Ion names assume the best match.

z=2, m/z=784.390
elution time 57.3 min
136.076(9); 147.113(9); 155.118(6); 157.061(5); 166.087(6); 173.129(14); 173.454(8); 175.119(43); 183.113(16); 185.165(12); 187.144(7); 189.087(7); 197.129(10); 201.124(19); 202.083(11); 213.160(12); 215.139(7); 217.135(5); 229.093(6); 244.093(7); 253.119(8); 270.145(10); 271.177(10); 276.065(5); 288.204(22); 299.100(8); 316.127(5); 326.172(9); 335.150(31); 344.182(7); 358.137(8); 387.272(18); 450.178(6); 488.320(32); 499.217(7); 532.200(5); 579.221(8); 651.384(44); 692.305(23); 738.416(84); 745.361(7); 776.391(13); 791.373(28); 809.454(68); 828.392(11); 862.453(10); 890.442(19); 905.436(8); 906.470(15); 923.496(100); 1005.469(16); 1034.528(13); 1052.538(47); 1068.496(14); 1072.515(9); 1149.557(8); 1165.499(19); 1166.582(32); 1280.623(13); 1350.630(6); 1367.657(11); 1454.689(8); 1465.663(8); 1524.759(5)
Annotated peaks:
136.076 → Imm-Y
173.129 → a2
175.119 → y1
183.113 → b2-H2O
185.165 → internal VL-CO
201.124 → b2
202.083 → internal SN
213.160 → internal VL
229.093 → internal NN
244.093 → internal NE
270.145 → b3-H2O
271.177 → y2-NH3
288.204 → y2
316.127 → internal SNN
358.137 → internal NNE
387.272 → y3
488.320 → y4
499.217 → b5-NH3
651.384 → y5
738.416 → y6
809.454 → y7
906.470 → y8-NH3
923.496 → y8
1034.528 → y9-H2O
1052.538 → y9
1149.557 → y10-NH3
1166.582 → y10
1280.623 → y11
1350.630 → y12-NH3
1367.657 → y12
1454.689 → y13
ID: LSSNNENASYTVLR (very high, 99%)
PTMs: none
Cleavages seen: 13 of 13
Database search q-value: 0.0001
From protein: FAD dependent oxidoreductase (fixC, D5REM2)
Measured neutral mass: 1566.765 Da
Order taken from the database: none

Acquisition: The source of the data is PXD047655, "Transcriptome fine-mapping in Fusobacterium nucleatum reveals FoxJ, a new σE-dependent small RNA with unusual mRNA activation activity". The material is from Fusobacterium nucleatum subsp. nucleatum ATCC 23726. Recorded for this sample: strain: ATCC 23726; material: cells; genome: NZ_CP028109.1. Proteins were digested with trypsin. MS instrument: Orbitrap Fusion | fragmentation: HCD.